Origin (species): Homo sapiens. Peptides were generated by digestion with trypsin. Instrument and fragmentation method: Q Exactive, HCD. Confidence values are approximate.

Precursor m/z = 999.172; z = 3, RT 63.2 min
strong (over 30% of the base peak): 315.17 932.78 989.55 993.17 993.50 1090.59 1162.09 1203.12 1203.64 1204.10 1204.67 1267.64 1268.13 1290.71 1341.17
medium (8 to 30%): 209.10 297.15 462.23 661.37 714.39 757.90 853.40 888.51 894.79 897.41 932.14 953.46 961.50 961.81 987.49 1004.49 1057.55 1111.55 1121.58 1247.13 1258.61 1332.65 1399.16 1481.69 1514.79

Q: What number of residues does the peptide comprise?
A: 25 amino acid residues.

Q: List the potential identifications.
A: NSLFEYQKNNKDSHSLTTNIMEILR (confidence 99%)

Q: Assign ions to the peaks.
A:
297.15	b3-H2O+
315.17	b3+
462.23	b4+
661.37	y5+
714.39	y12++
757.90	y13++
853.40	b14++
932.14	y23+++
953.46	b16++
989.55	y8+
993.17	p-H2O+++
993.50	y17++
1057.55	y18++
1090.59	y9+
1121.58	y19++
1203.12	y20++
1267.64	y21++
1290.71	y11+
1332.65	y22-NH3++
1341.17	y22++
1481.69	b12+
1514.79	y13+